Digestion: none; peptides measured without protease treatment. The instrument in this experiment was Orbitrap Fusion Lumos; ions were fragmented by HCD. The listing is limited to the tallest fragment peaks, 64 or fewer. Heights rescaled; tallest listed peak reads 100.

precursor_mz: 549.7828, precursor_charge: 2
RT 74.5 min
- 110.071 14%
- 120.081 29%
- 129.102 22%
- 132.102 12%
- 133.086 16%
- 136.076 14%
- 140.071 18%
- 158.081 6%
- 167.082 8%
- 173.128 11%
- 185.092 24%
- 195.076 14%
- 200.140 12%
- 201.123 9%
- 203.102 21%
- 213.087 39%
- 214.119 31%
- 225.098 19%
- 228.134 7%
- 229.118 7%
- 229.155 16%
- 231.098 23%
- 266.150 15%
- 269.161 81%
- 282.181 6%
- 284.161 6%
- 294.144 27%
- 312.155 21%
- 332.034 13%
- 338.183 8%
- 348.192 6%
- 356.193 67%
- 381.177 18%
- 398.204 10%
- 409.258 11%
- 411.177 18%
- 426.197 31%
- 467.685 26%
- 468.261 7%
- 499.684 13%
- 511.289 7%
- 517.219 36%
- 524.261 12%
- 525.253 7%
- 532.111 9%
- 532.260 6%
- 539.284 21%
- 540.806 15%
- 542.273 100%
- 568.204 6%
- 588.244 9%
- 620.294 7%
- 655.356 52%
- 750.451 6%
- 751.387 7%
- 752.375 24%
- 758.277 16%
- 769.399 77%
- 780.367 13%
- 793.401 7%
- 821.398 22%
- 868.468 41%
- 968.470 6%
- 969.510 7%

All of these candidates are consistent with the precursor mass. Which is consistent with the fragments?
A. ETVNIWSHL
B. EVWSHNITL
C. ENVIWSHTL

A, peptide ETVNIWSHL.

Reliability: 99%
Labelled peaks: 132.102 [y1] | 269.161 [y2] | 356.193 [y3] | 542.273 [y4] | 655.356 [y5] | 769.399 [y6] | 868.468 [y7] | 969.510 [y8] | 231.098 [b2] | 338.183 [y3-H2O] | 524.261 [y4-H2O] | 751.387 [y6-H2O] | 752.375 [y6-NH3] | 213.087 [b2-H2O] | 312.155 [b3-H2O] | 426.197 [b4-H2O] | 539.284 [b5-H2O] | 203.102 [a2] | 173.128 [internal-TV-CO] | 200.140 [internal-NI-CO] | 201.123 [internal-TV] | 214.119 [internal-VN] | 225.098 [internal-SH] | 228.134 [internal-NI] | 411.177 [internal-WSH] | 110.071 [Imm-H]